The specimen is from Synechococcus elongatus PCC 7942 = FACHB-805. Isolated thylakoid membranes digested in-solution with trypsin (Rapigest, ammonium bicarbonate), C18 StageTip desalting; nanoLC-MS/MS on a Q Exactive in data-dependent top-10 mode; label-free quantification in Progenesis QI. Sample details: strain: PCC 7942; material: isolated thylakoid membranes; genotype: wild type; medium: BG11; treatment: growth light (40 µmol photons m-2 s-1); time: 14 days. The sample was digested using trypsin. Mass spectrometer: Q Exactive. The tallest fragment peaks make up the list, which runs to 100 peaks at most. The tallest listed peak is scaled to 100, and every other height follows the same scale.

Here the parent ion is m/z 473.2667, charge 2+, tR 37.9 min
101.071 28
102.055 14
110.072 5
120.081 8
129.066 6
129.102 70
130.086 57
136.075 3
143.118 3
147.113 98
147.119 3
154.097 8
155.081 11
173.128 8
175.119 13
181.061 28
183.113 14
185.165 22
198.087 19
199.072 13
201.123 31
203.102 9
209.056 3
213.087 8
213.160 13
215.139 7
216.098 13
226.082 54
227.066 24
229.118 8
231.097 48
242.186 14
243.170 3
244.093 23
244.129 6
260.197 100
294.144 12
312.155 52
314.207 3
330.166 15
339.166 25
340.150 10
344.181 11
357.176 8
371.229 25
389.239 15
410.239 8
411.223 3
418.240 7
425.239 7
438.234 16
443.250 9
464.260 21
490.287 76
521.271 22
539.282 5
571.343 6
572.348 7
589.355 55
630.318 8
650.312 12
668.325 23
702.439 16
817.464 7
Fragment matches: 147.113 [y1 +K] | 260.197 [y2 +L] | 389.239 [y3 +E] | 490.287 [y4 +T] | 589.355 [y5 +V] | 702.439 [y6 +I] | 817.464 [y7 +D] | 244.093 [b2 +QD] | 357.176 [b3 +I] | 129.102 [y1-H2O] | 130.086 [y1-NH3] | 242.186 [y2-H2O] | 243.170 [y2-NH3] | 371.229 [y3-H2O] | 571.343 [y5-H2O] | 226.082 [b2-H2O] | 227.066 [b2-NH3] | 339.166 [b3-H2O] | 340.150 [b3-NH3] | 438.234 [b4-H2O] | 539.282 [b5-H2O] | 668.325 [b6-H2O] | 101.071 [a1] | 216.098 [a2] | 464.260 [precursor-H2O++] | 173.128 [internal VT-CO] | 183.113 [internal VT-H2O] | 185.165 [internal IV-CO] | 201.123 [internal VT] | 203.102 [internal TE-CO] | 213.087 [internal TE-H2O] | 213.160 [internal IV] | 229.118 [internal DI] | 231.097 [internal TE] | 312.155 [internal VTE-H2O] | 314.207 [internal IVT] | 330.166 [internal VTE] | 344.181 [internal TEL] | 443.250 [internal IVTE] | 102.055 [imm E]
Top candidate: QDIVTELK (99%)
Mods: none | Formula: C41H72N10O15 | Calculated mass: 944.5179 Da | Error: +1.0 ppm | Explained intensity: 83% | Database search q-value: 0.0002 | Residues whose order the peaks leave open: none